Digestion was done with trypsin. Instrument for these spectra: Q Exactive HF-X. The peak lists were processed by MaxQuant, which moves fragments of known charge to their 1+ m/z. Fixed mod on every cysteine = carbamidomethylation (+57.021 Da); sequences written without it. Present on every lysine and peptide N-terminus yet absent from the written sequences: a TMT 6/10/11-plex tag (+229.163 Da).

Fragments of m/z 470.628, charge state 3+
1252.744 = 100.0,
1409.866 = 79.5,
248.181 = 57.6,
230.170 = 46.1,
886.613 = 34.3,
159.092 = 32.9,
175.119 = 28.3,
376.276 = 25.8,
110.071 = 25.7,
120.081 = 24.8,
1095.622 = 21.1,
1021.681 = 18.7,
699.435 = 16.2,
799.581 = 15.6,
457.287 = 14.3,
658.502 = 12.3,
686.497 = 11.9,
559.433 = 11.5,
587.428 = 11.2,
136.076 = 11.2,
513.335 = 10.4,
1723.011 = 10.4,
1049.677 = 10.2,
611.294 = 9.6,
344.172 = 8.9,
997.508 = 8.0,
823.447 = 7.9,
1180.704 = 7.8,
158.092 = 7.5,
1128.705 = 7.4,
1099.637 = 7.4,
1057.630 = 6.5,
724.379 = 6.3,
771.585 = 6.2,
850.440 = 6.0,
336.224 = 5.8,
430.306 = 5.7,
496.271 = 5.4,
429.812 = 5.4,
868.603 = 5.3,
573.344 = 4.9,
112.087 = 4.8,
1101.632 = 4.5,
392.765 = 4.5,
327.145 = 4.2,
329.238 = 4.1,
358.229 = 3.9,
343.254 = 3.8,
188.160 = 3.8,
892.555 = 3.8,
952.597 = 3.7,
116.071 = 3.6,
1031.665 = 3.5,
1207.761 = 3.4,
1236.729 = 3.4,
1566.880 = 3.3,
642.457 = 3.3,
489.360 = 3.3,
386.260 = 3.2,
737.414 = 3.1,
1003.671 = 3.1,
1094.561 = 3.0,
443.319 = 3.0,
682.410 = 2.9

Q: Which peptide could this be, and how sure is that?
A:
  KVISYWR - 99%

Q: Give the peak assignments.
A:
175.12,y1 +R
611.29,y4 +SYW
724.38,y5 +I
823.45,y6 +V
587.43,b1 +K
686.50,b2 +V
799.58,b3 +I
886.61,b4 +S
1049.68,b5 +Y
158.09,y1-NH3
344.17,y2-NH3
868.60,b4-H2O
1031.67,b5-H2O
559.43,a1
658.50,a2
771.59,a3
1021.68,a5
1409.87,parent
112.09,imm R-NH3
136.08,imm Y
159.09,imm W
230.17,intact tag

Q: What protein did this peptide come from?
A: Epoxide hydrolase 1 (EPHX1, P07099), residues 92 to 98.

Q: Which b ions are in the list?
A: b1, b2, b3, b4 and b5.

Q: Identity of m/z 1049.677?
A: The peak at m/z 1049.677 is the ion b5, which here means the first 5 residues (KVISY), charge 1+.